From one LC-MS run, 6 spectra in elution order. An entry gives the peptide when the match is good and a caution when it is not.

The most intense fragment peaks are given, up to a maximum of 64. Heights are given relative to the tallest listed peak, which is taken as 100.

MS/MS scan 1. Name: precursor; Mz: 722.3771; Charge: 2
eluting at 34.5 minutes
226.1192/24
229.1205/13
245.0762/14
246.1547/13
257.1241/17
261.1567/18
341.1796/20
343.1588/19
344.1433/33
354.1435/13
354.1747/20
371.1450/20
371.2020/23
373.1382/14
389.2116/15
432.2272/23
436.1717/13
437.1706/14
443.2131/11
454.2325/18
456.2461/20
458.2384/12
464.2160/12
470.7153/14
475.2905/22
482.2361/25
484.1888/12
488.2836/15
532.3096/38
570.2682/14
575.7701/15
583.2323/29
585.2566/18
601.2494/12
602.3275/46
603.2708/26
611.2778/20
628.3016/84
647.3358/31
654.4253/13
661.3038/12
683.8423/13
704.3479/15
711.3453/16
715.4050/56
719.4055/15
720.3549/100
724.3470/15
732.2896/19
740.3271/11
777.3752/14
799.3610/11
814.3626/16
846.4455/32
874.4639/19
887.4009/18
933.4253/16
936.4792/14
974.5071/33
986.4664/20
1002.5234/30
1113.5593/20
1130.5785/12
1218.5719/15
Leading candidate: EALQGANLN(deam)GSQIK 0.85
Bonds covered: 6 of 13 | Measured neutral mass: 1442.740 Da | Order not fixed by the main ion series: E1-L3, G5-A6, N7-L8, S11-K14
Assigned peaks: 475.2905 y4+, 532.3096 y5+, 647.3358 y6+, 874.4639 y8+, 1002.5234 y10+, 1113.5593 y11-NH3+, 1130.5785 y11+

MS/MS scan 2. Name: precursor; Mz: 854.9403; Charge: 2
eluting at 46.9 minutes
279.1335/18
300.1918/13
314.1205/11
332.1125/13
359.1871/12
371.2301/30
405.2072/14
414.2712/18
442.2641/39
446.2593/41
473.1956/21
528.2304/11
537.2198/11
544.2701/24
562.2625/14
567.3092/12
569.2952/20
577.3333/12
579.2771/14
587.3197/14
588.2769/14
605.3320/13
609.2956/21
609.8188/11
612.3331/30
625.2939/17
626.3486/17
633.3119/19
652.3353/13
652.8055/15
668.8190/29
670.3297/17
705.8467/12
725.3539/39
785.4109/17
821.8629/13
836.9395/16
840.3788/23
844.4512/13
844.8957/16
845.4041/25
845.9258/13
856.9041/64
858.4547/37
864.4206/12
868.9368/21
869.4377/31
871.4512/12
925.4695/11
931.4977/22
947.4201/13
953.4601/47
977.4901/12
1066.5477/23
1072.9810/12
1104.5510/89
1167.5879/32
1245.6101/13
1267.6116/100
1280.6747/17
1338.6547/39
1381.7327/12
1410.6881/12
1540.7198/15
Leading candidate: SLVAAYGN(deam)GNTTIGLEK 0.70; or SLVAAYGNGN(deam)TTIGLEK 0.15
The peaks do not settle the modification site.
Measured neutral mass: 1707.866 Da
Assigned peaks (top candidate): 300.1918 b3+, 371.2301 b4+, 414.2712 a5+, 442.2641 b5+, 446.2593 y4+, 544.2701 y11-NH3++, 577.3333 a6+, 587.3197 b6-H2O+, 605.3320 b6+, 845.9258 precursor-H2O++, 858.4547 y8-NH3+, 1104.5510 y11+, 1245.6101 b13-H2O+, 1267.6116 y12+, 1338.6547 y13+

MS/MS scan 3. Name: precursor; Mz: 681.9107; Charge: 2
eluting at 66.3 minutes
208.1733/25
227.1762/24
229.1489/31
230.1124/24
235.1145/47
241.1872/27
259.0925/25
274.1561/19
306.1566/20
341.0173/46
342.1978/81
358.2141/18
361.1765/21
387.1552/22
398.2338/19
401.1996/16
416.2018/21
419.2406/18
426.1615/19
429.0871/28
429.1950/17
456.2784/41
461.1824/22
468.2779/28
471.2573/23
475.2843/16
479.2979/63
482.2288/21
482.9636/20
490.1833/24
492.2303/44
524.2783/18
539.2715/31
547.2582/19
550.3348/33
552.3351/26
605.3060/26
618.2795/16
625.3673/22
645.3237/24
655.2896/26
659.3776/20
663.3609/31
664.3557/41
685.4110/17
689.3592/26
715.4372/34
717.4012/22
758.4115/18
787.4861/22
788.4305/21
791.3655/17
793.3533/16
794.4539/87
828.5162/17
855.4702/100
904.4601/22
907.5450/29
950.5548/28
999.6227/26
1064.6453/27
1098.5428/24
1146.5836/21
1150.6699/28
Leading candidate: TQLLIPFAPHIL 0.70
Measured neutral mass: 1361.807 Da
Assigned peaks: 227.1762 y2-H2O+, 230.1124 b2+, 456.2784 b4+, 479.2979 y4+, 550.3348 y5+, 552.3351 b5-NH3+, 794.4539 y7+, 907.5450 y8+

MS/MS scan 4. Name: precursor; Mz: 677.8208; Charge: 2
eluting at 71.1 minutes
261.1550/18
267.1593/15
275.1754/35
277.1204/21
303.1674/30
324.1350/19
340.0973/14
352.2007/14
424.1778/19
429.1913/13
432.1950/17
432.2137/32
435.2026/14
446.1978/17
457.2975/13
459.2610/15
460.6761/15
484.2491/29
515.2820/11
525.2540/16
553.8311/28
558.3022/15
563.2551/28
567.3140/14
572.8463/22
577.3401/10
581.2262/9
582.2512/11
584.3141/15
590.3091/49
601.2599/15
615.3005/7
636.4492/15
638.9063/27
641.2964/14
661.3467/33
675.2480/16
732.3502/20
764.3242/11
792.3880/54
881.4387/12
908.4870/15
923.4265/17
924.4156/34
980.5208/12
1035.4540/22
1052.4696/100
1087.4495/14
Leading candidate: (+26)-IYEMMAMAVGGR 0.85
Bonds covered: 5 of 11 | Measured neutral mass: 1353.627 Da | Order not fixed by the main ion series: I1-Y2, M7-R12
Assigned peaks: 275.1754 a2+, 303.1674 b2+, 432.2137 b3+, 563.2551 b4+, 590.3091 y6+, 661.3467 y7+, 792.3880 y8+, 923.4265 y9+, 1052.4696 y10+

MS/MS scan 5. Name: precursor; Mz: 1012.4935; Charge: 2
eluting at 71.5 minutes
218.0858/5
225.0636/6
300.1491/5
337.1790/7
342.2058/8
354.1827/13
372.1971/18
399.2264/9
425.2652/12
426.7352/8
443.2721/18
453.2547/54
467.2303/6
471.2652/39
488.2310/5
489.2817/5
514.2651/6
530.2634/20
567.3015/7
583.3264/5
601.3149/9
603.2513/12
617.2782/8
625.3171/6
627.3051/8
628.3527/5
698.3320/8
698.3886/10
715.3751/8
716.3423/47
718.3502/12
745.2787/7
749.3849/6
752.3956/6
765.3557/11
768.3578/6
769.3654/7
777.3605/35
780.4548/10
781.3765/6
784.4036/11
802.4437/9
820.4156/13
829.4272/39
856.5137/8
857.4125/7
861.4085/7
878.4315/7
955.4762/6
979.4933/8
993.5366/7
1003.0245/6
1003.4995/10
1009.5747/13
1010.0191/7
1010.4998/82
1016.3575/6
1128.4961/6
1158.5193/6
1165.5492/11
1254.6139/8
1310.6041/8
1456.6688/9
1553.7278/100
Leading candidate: (+26)-LMTVPSDSTSGSAGNWLFK 0.40
Measured neutral mass: 2022.972 Da
Assigned peaks: 354.1827 b3-H2O+, 372.1971 b3+, 443.2721 a4+, 453.2547 b4-H2O+, 471.2652 b4+, 768.3578 y15-H2O++, 777.3605 y15++, 857.4125 b8+, 979.4933 y9+, 1003.4995 precursor-H2O++, 1254.6139 y12+, 1456.6688 y14+, 1553.7278 y15+

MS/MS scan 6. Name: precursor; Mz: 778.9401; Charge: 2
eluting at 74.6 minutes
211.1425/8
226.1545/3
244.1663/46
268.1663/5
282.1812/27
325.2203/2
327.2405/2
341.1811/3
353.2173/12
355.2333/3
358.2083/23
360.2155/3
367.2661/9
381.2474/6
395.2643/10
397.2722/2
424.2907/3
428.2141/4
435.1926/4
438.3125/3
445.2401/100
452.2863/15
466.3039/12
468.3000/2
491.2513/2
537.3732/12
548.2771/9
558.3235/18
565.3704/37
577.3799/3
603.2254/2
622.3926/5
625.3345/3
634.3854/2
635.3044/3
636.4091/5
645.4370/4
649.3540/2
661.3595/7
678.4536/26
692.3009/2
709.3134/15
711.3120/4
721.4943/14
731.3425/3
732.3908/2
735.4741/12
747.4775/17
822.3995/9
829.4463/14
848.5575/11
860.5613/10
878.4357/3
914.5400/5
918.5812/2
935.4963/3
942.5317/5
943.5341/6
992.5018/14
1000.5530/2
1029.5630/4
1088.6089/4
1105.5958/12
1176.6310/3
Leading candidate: AVPLALGLLC(triox)ISNPK 0.90
Bonds covered: 11 of 14 | Measured neutral mass: 1555.866 Da | Order not fixed by the main ion series: A1-P3, P14-K15
Assigned peaks: 211.1425 PL internal, 226.1545 y2-H2O+, 244.1663 y2+, 268.1663 b3+, 282.1812 PLA internal, 341.1811 y3-NH3+, 355.2333 LALG internal, 358.2083 y3+, 381.2474 b4+, 395.2643 PLAL internal, 424.2907 a5+, 428.2141 y4-NH3+, 435.1926 GLLC(triox) internal, 445.2401 y4+, 452.2863 b5+, 491.2513 LLC(triox)I internal, 537.3732 a6+, 558.3235 y5+, 565.3704 b6+, 622.3926 b7+, 692.3009 y6-NH3+, 709.3134 y6+, 735.4741 b8+, 822.3995 y7+, 848.5575 b9+, 935.4963 y8+, 992.5018 y9+, 1105.5958 y10+, 1176.6310 y11+

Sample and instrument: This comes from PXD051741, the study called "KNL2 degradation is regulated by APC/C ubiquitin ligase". The sample was taken from Arabidopsis thaliana. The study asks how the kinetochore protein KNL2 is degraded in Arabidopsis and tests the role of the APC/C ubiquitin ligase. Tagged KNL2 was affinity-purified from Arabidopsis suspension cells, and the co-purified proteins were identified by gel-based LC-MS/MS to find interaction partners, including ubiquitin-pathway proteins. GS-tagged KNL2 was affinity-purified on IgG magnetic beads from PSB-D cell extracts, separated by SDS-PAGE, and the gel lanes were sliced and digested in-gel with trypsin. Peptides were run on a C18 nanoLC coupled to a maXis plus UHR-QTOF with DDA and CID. Experimental condition: extract: IgG bead affinity purification, in-gel tryptic digest. The protein sample was treated with trypsin for digestion. Spectra from maXis.